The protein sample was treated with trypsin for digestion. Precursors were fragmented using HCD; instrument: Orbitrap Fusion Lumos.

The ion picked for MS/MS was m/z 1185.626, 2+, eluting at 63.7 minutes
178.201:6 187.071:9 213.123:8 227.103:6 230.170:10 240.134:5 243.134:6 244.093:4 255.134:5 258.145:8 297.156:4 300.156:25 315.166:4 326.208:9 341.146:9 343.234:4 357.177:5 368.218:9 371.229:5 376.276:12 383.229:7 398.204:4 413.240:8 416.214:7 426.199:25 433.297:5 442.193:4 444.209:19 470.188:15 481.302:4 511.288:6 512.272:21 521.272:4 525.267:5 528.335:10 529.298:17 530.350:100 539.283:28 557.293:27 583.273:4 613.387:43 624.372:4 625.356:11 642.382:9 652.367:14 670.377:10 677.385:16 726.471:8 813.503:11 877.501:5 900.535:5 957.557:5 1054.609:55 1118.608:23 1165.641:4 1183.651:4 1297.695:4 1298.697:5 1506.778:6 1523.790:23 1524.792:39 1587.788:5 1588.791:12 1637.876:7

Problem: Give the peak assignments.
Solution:
376.28 → y1
433.30 → y2
530.35 → y3
677.39 → y4
877.50 → y6
1118.61 → y9
1587.79 → y13
258.15 → b3
315.17 → b4
444.21 → b5
557.29 → b6
670.38 → b7
613.39 → y4-CH4SO
726.47 → y5-CH4SO
813.50 → y6-CH4SO
900.54 → y7-CH4SO
957.56 → y8-CH4SO
1054.61 → y9-CH4SO
1183.65 → y10-CH4SO
1297.70 → y11-CH4SO
1523.79 → y13-CH4SO
240.13 → b3-H2O
297.16 → b4-H2O
426.20 → b5-H2O
539.28 → b6-H2O
652.37 → b7-H2O
416.21 → a5
529.30 → a6
642.38 → a7
300.16 → int(LGE)
341.15 → int(PEN)
357.18 → int(GLGE)
413.24 → int(LGEL)
470.19 → int(PENE)
230.17 → whole tag
1298.70 → y11-CH4SO iso1
1524.79 → y13-CH4SO iso1

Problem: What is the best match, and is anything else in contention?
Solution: SGLGELILPENEPGSSIM[Oxidation]PGK[TMT6plex]
Reliability: very high
Close rivals: none close

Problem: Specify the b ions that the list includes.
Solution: b3, b4, b5, b6 and b7.

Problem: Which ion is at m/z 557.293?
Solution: The m/z 557.293 peak is b6, meaning the first 6 residues (SGLGEL), charge 1+.

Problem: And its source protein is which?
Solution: Fumarate hydratase, mitochondrial (Fh, P97807), residues 348 to 368.

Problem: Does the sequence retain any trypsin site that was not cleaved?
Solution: No site was missed.